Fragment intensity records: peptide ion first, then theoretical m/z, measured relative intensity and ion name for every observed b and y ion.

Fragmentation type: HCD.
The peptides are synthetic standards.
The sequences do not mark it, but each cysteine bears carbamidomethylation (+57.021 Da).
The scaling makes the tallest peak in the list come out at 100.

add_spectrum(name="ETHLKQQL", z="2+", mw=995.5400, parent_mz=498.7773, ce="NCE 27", m_z=[132.102,231.098,260.160,368.156,369.201,383.732,388.219,433.230,434.256,516.314,609.336,629.398,737.394,766.457,865.453], relInt=[7,5,11,26,11,100,7,36,31,36,7,36,14,21,7], label=["y1","b2","y2","b3","b6(2+)","y6(2+)","y3","b7(2+)","y7(2+)","y4","b5","y5","b6","y6","b7"])

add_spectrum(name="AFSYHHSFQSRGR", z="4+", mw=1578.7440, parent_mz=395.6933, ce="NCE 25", m_z=[175.119,219.113,325.502,371.188,375.704,419.220,425.543,454.553,487.749,503.576,556.279,637.810,681.327], relInt=[1,5,4,38,2,17,9,100,48,42,22,4,3], label=["y1","b2","y8(3+)","y9(3+)","y6(2+)","y7(2+)","y10(3+)","y11(3+)","y8(2+)","y12(3+)","y9(2+)","y10(2+)","y11(2+)"])

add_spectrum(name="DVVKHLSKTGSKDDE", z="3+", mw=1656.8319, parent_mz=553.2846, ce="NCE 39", m_z=[148.060,215.103,263.087,290.166,314.171,440.206,454.272,483.722,504.795,506.209,540.264,579.325,593.241,608.794,650.263,672.841,692.409,698.383,722.376,751.310,779.441,879.405,966.437,1079.521,1216.580], relInt=[100,95,23,9,14,9,9,9,5,32,9,18,23,91,68,32,14,9,32,86,9,23,50,27,9], label=["y1","b2","y2","b5(2+)","b3","y8(2+)","b8(2+)","y9(2+)","b9(2+)","y4","y10(2+)","b5","y5","y11(2+)","y6","y12(2+)","b6","b13(2+)","y13(2+)","y7","b7","y8","y9","y10","y11"])